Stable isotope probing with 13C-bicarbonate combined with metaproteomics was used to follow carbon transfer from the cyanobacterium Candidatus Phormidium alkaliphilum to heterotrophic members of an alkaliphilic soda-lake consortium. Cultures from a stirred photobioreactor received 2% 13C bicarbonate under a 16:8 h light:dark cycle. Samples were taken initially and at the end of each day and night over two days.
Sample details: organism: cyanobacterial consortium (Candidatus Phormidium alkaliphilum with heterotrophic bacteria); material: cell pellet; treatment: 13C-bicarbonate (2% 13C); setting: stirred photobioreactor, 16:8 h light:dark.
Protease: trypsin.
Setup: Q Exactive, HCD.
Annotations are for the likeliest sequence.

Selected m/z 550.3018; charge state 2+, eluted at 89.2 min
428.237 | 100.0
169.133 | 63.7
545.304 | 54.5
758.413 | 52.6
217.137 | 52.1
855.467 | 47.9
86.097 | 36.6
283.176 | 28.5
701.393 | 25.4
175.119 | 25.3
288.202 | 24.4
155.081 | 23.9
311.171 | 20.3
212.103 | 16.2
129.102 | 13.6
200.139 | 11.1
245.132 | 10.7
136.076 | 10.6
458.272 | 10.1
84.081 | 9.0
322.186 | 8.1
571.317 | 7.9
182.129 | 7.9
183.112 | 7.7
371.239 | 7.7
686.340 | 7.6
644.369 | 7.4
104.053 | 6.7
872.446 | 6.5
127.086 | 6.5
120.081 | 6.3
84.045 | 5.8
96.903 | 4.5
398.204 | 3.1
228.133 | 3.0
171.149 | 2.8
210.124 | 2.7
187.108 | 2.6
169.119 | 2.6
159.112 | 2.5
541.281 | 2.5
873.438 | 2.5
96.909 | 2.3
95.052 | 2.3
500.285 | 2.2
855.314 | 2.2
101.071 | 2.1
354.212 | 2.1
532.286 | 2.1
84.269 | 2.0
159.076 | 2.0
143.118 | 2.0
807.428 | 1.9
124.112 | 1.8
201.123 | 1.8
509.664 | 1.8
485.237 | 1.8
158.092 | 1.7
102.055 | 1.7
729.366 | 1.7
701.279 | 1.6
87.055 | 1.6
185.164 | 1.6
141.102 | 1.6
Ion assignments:
y1+ +R: 175.119
y3+ +PV: 371.239
y4+ +S: 458.272
y5+ +S: 545.304
y6+ +V: 644.369
y7+ +G: 701.393
y8+ +G: 758.413
y9+ +P: 855.467
y9++: 428.237
b2+ +LM: 245.132
b8+: 729.366
y1-NH3+: 158.092
y3-NH3+: 354.212
a2+: 217.137
internal-PG-CO: 127.086
internal-PG: 155.081
internal-VS-CO: 159.112
internal-VS: 187.108
internal-PGG: 212.103
internal-PGGV: 311.171
internal-PGGVS: 398.204
internal-PGGVSS: 485.237
imm L/I: 86.097
imm M: 104.053
Candidate: LMPGGVSSPVR
Match confidence: very high
Chemical formula: C47H82N14O14S; Calculated mass: 1098.5856 Da; Error: +3.2 ppm; Explained intensity: 65%; Bonds covered: 8 of 10; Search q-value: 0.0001; Measured neutral mass: 1098.589 Da; Order not shown by the fragments: L1-M2, P9-V10